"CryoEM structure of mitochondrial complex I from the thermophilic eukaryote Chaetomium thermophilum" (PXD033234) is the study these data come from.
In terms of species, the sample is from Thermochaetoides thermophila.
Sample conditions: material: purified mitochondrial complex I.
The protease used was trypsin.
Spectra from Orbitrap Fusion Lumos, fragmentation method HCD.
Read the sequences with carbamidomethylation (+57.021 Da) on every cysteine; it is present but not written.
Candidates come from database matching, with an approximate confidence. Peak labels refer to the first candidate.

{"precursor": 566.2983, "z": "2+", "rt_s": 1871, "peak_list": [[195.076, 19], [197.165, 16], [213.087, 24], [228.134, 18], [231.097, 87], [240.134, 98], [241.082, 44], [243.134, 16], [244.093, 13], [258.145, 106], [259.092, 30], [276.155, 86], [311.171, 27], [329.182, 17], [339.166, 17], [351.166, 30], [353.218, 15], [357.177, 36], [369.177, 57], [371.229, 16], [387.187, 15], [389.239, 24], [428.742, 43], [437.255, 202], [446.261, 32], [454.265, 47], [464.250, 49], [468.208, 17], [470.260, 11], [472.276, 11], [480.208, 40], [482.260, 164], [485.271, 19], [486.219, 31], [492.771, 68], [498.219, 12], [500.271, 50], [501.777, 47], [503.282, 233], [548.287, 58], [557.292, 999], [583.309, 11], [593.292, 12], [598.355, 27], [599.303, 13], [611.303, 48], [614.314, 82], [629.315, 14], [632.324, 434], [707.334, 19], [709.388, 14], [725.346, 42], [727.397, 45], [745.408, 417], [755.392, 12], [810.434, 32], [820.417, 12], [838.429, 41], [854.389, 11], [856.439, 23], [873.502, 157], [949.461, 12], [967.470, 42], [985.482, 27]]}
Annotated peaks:
276.155 → y2
389.239 → y3
446.261 → y4
503.282 → y5
632.324 → y6
745.408 → y7
873.502 → y8
437.255 → y8++
501.777 → y9++
259.092 → b2
387.187 → b3
500.271 → b4
629.315 → b5
856.439 → b8
985.482 → b9
258.145 → y2-H2O
371.229 → y3-H2O
485.271 → y5-H2O
614.314 → y6-H2O
727.397 → y7-H2O
428.742 → y8-NH3++
492.771 → y9-H2O++
241.082 → b2-H2O
369.177 → b3-H2O
482.260 → b4-H2O
611.303 → b5-H2O
725.346 → b7-H2O
838.429 → b8-H2O
967.470 → b9-H2O
231.097 → a2
472.276 → a4
557.292 → parent-H2O++
228.134 → int GGL
243.134 → int IE
244.093 → int EGG
357.177 → int IEGG
Peptide matches:
1. EEKIEGGLEK: high
Modifications: none; Formula: C48H82N12O19; Backbone bonds with an ion: 9 of 9; Species: Chaetomium thermophilum